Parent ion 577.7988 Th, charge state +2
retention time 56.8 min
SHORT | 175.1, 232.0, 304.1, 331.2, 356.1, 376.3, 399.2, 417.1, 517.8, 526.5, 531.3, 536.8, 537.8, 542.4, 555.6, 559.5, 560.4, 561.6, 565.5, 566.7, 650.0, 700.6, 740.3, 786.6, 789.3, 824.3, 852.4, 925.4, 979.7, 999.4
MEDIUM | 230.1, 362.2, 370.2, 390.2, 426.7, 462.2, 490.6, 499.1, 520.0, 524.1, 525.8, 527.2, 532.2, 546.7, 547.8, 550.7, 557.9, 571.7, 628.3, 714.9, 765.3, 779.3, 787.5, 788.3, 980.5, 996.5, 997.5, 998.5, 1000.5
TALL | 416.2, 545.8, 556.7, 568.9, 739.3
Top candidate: [TMT6plex]-C[Carbamidomethyl]HPDLAGR, probability 0.99
Molecular formula: C45[13C]4H80N15[15N]O14S | Monoisotopic mass: 1153.5865 Da | Precursor mass error: -3.0 ppm | Share of listed intensity explained: 50% | From protein: 2-oxo-4-hydroxy-4-carboxy-5-ureidoimidazoline decarboxylase (Urad, M0RCU5) | Protein's organism: Rattus norvegicus
Ions assigned: 175.1 y1; 232.0 y2; 416.2 y4; 531.3 y5; 628.3 y6; 765.3 y7; 390.2 b1; 527.2 b2; 739.3 b4; 370.2 b4^2+; 852.4 b5; 426.7 b5^2+; 980.5 b7; 399.2 y4-NH3; 362.2 a1; 568.9 parent-H2O^2+; 417.1 y4 13C; 740.3 b4 13C

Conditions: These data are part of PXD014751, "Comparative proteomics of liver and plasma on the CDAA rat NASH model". The sample under study is from Rattus norvegicus. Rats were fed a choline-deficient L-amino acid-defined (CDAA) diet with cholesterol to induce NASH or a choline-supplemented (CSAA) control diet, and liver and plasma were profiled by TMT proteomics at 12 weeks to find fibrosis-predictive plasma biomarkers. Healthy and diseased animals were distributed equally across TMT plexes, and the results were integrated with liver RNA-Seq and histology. Recorded for this sample: strain: Han Wistar (RjHan:WI); time: 12 weeks on diet; diet: CDAA and CSAA animals mixed in one TMT plex. Protein cleavage by trypsin. Tandem mass spectra were obtained on Orbitrap Fusion Lumos by means of CID fragmentation. Fragment m/z values are accurate only to about 0.5.